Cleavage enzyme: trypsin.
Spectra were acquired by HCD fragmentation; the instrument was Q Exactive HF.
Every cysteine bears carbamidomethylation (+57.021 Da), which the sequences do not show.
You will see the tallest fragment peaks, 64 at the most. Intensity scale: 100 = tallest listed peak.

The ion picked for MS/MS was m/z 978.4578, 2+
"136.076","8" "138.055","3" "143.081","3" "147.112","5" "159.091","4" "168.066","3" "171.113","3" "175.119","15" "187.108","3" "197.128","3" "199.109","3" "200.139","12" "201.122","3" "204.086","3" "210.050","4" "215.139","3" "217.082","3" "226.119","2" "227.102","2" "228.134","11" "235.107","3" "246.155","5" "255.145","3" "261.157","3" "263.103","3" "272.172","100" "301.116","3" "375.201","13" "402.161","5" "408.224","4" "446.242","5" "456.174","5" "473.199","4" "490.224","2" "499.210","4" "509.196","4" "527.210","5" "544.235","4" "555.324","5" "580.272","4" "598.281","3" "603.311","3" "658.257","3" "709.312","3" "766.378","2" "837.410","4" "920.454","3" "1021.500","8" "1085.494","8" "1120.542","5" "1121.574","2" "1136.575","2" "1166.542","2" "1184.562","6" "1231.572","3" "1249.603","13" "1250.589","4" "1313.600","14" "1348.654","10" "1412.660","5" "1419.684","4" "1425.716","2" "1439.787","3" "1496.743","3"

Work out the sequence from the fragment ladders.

Precursor m/z 978.4578 at 2+ works out to 1954.901 Da neutral mass.

y series read C-terminus first; origin at water plus a proton (19.018):
y1 175.119: +156.101 = R
y2 246.155: +71.036 = A
y3 375.201: +129.046 = E
y4 490.224: +115.023 = D
y5 603.311: +113.087 = L/I
y6 766.378: +163.067 = Y
y7 837.410: +71.032 = A
y9 1085.494: +248.084 = a gap that may be M(+15.99) + T (this step gives no order)
y10 1184.562: +99.068 = V
y11 1313.600: +129.038 = E
y12 1412.660: +99.060 = V
Difference between MH+ and the last y ion: 543.25 = an open gap

b ions: N-terminus first, starting mass one proton (1.007):
b2 143.081: +142.074 = perhaps A + A
b? 473.199: +330.118 = an open gap
b? 544.235: +71.036 = A

That gives <gap 142.074><gap 330.118>AVEV<gap 248.084>AYLDEAR; these steps do not settle the rest. L = Leu or Ile.

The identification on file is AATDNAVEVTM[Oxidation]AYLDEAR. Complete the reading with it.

- AA: calculated 142.074, observed 142.074
- TDN: calculated 330.118, observed 330.118
- TM[Oxidation]: calculated 248.083, observed 248.084
The peptide's calculated mass is 1954.894 Da.

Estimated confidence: 99%
Annotated peaks: 175.119: y1, 246.155: y2, 375.201: y3, 490.224: y4, 603.311: y5, 766.378: y6, 837.410: y7, 1085.494: y9, 1184.562: y10, 1313.600: y11, 1412.660: y12, 143.081: b2, 473.199: b5, 544.235: b6, 1021.500: y9-CH4SO, 1166.542: y10-H2O, 1249.603: y11-CH4SO, 226.119: b3-H2O, 456.174: b5-NH3, 527.210: b6-NH3, 301.116: internal-DNA, 402.161: internal-ATDN, 136.076: Imm-Y